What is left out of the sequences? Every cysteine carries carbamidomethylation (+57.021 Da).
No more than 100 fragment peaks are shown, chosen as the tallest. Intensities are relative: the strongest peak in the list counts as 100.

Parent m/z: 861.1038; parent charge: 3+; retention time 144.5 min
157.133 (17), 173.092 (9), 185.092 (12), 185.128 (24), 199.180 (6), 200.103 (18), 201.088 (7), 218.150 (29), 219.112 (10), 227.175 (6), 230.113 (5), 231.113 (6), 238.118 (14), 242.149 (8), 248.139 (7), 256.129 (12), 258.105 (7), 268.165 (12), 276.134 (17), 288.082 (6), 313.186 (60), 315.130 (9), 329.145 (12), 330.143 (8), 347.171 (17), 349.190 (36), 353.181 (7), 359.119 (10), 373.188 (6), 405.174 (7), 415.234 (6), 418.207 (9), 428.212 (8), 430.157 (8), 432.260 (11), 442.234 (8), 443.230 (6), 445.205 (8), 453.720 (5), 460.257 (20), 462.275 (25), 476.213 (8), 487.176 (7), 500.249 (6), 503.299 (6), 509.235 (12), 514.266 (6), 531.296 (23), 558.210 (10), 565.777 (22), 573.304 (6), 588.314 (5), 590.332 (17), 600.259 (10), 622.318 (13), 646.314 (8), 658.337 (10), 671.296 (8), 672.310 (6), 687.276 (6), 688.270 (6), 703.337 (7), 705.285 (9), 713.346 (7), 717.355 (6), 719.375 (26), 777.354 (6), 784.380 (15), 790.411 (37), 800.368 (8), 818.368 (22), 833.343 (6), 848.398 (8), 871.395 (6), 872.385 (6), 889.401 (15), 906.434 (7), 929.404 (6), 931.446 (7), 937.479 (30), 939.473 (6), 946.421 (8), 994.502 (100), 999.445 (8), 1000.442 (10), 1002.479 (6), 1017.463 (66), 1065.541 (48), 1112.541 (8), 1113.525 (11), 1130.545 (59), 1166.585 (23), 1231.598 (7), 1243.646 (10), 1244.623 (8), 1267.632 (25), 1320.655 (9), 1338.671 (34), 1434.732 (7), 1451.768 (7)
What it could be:
#1 LAQFAGDDAQLIATTAGFAEQLMAK [high]
Modifications: none | Mass error: +0.1 ppm | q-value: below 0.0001 | Source protein: ATPase AAA-type core domain-containing protein (SPO3323, Q5LN89) | Residues: 202-226 | Taxon: Ruegeria pomeroyi
Marked peaks:
157.133,a2
173.092,int(AT)
185.128,b2
199.180,int(LI-CO)
200.103,int(AQ)
201.088,int(AE)
218.150,y2
219.112,int(FA)
227.175,int(LI)
230.113,int(TAG)
242.149,int(QL)
248.139,int(QF-CO)
276.134,int(QF)
288.082,int(GDD)
313.186,b3
315.130,int(DAQ)
329.145,int(AEQ)
347.171,int(AQF)
349.190,y3
359.119,int(AGDD)
373.188,int(QLM)
405.174,int(GFAE)
418.207,int(AQFA)
428.212,int(DAQL)
430.157,int(DDAQ)
432.260,a4
443.230,b4-NH3
460.257,b4
462.275,y4
476.213,int(FAEQ)
503.299,a5
514.266,b5-NH3
531.296,b5
573.304,y5-NH3
588.314,b6
590.332,y5
703.337,b7
719.375,y6
790.411,y7
818.368,b8
871.395,b9-H2O
872.385,b9-NH3
889.401,b9
937.479,y8
994.502,y9
999.445,b10-H2O
1000.442,b10-NH3
1017.463,b10
1065.541,y10
1112.541,b11-H2O
1113.525,b11-NH3
1130.545,b11
1166.585,y11
1267.632,y12
1320.655,y13-H2O
1338.671,y13
1434.732,y14-NH3

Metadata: Organisms in this study: Alteromonas macleodii and Ruegeria pomeroyi DSS-3. The sample: strain: DSS-3; material: cells; medium: acetate. Enzymatic digestion was performed using trypsin. Instrument for these spectra: Orbitrap Fusion.